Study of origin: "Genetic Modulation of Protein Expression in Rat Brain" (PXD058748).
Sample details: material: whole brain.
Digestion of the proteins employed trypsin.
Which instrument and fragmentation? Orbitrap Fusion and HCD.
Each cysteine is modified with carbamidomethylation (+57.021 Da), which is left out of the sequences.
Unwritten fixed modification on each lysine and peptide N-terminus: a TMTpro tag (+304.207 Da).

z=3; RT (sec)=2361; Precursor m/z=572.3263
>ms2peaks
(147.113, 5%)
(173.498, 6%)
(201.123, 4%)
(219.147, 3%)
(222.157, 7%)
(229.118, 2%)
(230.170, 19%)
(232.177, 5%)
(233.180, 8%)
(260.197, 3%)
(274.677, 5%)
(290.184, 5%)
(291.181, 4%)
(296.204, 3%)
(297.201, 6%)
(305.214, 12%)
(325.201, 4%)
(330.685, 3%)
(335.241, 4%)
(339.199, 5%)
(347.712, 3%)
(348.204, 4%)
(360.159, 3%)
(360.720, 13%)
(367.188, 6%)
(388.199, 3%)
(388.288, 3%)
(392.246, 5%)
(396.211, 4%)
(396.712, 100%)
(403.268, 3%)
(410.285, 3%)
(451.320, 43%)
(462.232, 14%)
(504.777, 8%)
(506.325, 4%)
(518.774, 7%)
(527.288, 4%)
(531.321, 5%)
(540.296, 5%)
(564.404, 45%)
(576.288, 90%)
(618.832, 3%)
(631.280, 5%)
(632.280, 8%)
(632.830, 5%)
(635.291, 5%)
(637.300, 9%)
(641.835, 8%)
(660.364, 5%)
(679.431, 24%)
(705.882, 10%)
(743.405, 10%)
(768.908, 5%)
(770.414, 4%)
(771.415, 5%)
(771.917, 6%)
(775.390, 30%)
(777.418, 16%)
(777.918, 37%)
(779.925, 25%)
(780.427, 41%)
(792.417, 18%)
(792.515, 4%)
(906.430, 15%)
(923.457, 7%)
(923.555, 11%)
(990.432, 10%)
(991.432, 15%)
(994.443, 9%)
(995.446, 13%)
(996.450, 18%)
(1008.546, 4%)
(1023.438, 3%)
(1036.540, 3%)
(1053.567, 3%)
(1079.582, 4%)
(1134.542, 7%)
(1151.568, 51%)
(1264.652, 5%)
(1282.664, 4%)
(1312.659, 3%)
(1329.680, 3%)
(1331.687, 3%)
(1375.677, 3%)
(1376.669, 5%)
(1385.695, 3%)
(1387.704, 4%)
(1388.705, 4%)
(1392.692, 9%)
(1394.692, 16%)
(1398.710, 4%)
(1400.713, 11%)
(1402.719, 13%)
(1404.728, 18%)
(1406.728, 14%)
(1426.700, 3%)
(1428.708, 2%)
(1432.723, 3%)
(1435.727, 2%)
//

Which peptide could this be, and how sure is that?
SREDMIDIK
Posterior probability: 99%

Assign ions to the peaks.
int ID-CO = 201.12, int ID = 229.12, b2 2+ = 274.68, cleaved tag = 305.21, b3-NH3 2+ = 330.69, b3 2+ = 339.20, int DMI = 360.16, b4-NH3 2+ = 388.20, b1 = 392.25, b4 2+ = 396.71, y1 = 451.32, b5 2+ = 462.23, b6 2+ = 518.77, b2-NH3 = 531.32, y2 = 564.40, b7 2+ = 576.29, b8 2+ = 632.83, b3-NH3 = 660.36, y3 = 679.43, b4-NH3 = 775.39, b4 = 792.42, y4 = 792.52, b5-NH3 = 906.43, b5 = 923.46, y5 = 923.56, a6 = 1008.55, b6 = 1036.54, b7-NH3 = 1134.54, b7 = 1151.57, b8 = 1264.65